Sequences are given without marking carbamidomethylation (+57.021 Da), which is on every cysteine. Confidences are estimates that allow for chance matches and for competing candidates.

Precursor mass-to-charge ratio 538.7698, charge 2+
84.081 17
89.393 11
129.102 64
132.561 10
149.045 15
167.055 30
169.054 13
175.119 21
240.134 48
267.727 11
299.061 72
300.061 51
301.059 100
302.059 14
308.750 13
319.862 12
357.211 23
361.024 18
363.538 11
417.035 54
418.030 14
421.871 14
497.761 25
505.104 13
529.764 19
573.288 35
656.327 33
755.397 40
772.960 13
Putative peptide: EKVM(ox)GFGHR
Probability correct: 0.90
Formula: C46H73N15O13S | Theoretical neutral mass: 1075.5233 Da | Mass error: +1.6 ppm | Explained intensity: 29% | Cleavages seen: 3 of 8 | Source protein: Citrate synthase (BATR1942_12355, A0ABM5LZZ4) | Organism: Bacillus atrophaeus | Order taken from the database: E1-V3, G5-H8
Fragment annotation:
K-17 immonium 84.081
y1 175.119
b2-18 240.134
b3 357.211
precursor-18^2+ 529.764
y5 573.288
y6-64 656.327
y7-64 755.397

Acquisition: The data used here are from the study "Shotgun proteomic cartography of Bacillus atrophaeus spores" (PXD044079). Species sampled: Bacillus atrophaeus ATCC 9372. The proteins had been digested by trypsin. Spectrometer: Q Exactive HF.